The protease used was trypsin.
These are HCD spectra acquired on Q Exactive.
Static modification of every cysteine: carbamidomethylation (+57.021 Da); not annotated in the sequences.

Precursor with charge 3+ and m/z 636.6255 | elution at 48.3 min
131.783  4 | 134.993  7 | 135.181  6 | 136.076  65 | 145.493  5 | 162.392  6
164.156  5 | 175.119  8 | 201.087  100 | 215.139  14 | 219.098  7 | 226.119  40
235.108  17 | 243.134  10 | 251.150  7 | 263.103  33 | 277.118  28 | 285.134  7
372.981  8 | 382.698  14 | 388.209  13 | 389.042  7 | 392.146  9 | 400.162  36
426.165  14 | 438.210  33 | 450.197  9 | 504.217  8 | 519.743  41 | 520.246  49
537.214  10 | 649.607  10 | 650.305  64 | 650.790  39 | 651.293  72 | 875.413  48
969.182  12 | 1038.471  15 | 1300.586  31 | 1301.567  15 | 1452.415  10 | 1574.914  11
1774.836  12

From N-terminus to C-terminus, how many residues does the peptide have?
Its length is 15 residues.

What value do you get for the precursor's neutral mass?
The m/z less the proton mass (1.00728), all multiplied by 3, is 1906.855 Da.

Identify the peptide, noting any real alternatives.
IHHFDPQYFDFELEA (99%)

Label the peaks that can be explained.
y2 at 219.098 | b2 at 251.150 | b3 at 388.209 | b5 at 650.305 | b7 at 875.413 | b7^2+ at 438.210 | b8 at 1038.471 | b8^2+ at 519.743 | b10 at 1300.586 | b10^2+ at 650.790 | y2-H2O at 201.087 | EL-CO internal at 215.139 | PQ internal at 226.119 | FD-CO internal at 235.108 | EL internal at 243.134 | FD internal at 263.103 | FE internal at 277.118 | HF internal at 285.134 | DFE internal at 392.146 | HFD internal at 400.162 | YFD internal at 426.165 | imm. Y at 136.076 | b8^2+ isotope at 520.246

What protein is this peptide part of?
Eukaryotic translation initiation factor 3 subunit I (EIF3I, B5X0W4), residues 311 to 325.

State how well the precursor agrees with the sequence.
The m/z should be 636.6248 in theory, so the error is +1.1 ppm.

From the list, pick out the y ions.
y2.